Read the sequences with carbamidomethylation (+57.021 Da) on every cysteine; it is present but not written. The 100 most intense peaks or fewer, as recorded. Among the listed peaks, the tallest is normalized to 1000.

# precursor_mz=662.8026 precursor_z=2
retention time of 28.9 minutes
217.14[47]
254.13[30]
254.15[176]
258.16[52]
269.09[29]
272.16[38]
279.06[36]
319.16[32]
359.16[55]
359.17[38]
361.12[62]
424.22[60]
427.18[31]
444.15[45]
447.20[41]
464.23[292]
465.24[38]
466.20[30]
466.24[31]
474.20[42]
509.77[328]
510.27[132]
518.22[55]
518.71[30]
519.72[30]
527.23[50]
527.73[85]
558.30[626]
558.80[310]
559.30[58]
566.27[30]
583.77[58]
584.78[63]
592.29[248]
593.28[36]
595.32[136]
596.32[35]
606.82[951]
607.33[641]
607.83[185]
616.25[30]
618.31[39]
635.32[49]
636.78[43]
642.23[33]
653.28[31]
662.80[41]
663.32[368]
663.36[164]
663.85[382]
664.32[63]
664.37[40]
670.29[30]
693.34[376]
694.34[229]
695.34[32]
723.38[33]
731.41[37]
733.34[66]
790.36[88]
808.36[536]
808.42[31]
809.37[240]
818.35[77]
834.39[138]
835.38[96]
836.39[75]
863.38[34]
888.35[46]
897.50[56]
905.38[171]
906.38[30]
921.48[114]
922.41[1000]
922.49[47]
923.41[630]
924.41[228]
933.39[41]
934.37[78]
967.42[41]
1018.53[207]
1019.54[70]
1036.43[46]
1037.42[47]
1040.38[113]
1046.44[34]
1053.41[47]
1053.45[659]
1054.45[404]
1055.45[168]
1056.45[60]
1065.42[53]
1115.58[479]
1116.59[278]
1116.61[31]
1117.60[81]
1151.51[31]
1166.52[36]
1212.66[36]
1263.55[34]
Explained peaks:
y4: 464.23
y5: 592.29
y6: 693.34
y7: 808.36
y8: 922.41
y9: 1053.45
y9^2: 527.23
y10: 1166.52
y10^2: 583.77
b3: 272.16
y4-NH3: 447.20
y7-H2O: 790.36
y8-NH3: 905.38
y9-NH3: 1036.43
y9-H2O^2: 518.22
y9-NH3^2: 518.71
b3-H2O: 254.15
internal IMN: 359.17
internal MND: 361.12
internal IMND: 474.20
y6 isotope: 694.34
y6 2nd isotope: 695.34
y7 isotope: 809.37
y8-NH3 isotope: 906.38
y8 isotope: 923.41
y8 2nd isotope: 924.41
y9 isotope: 1054.45
y9 2nd isotope: 1055.45
y9 3rd isotope: 1056.45
Peptide candidates:
#1 ASIMNDTQSMAR - 0.99
Formula: C51H89N17O20S2
Matched intensity: 43%
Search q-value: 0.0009
Order not fixed by the main ion series: A1-S2, S9-R12

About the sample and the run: Organism(s): Adineta vaga. Conditions of this sample: material: whole animal soluble protein extract. Enzyme: trypsin. The instrument used was timsTOF Pro.